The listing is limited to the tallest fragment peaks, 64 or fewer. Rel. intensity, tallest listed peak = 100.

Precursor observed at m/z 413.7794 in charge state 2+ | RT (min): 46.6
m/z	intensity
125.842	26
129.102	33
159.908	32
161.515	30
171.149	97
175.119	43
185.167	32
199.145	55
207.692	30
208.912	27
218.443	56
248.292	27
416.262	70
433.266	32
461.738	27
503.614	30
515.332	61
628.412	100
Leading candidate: VVLVAIGR
Confidence: 0.99
Next best: none
Modifications: none
Error: +0.8 ppm
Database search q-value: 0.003
Specificity: one end was not made by the enzyme
Fragment ions: {"y6+": 628.412, "a2+": 171.149, "y4+": 416.262, "y5+": 515.332, "b2+": 199.145, "y1+": 175.119}

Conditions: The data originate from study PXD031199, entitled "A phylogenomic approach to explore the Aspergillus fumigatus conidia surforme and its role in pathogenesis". The sample: material: conidial surface peptides (trypsin shaving); medium: potato dextrose agar. Protease: trypsin. Acquisition instrument: Q Exactive HF.